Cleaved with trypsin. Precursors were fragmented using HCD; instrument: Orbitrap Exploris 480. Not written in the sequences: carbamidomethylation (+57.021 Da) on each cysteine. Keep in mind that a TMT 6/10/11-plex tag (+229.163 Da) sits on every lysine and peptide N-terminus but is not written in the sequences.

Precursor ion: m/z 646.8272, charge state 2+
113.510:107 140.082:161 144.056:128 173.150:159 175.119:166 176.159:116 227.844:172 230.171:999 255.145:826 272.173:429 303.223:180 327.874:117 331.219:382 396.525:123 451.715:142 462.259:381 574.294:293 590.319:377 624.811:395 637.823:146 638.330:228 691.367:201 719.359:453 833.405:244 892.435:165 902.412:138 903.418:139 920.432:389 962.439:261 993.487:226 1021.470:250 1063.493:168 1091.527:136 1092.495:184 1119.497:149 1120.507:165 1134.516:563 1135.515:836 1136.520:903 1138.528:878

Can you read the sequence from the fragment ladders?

The precursor's neutral mass is 1291.640 Da, given m/z 646.8272 and charge 2+.

The y series is read from the C-terminus and starts from water plus a proton (19.018):
y1 175.119: +156.101 = R
y2 272.173: +97.054 = P
y(n) 574.294: +302.121 = a gap of unknown composition
y(n) 962.439: +388.145 = a gap of unknown composition
MH+ - last y ion: 330.21 = T with the terminal +229.16

b ladder as read from the N-terminus, with a proton (1.007) as the base:
b1 331.219: +330.212 = T with the terminal +229.16
b2 462.259: +131.040 = M
b3 590.319: +128.060 = Q
b4 719.359: +129.040 = E
b5 833.405: +114.046 = N
b6 920.432: +87.027 = S
b7 1021.470: +101.038 = T
From the end of the b ladder to the whole peptide (MH+, less water): 253.17 = a gap, perhaps P + R

Match: TMQENSTPR, calculated mass 1291.639 Da.

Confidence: 0.99
Peak identities: 175.119 = y1, 230.171 = intact tag, 255.145 = y2-NH3, 272.173 = y2, 303.223 = a1, 331.219 = b1, 462.259 = b2, 574.294 = y5, 590.319 = b3, 637.823 = precursor-H2O++, 638.330 = precursor-H2O++ isotope, 691.367 = a4, 719.359 = b4, 833.405 = b5, 892.435 = a6, 902.412 = b6-H2O, 903.418 = b6-NH3, 920.432 = b6, 962.439 = y8, 993.487 = a7, 1021.470 = b7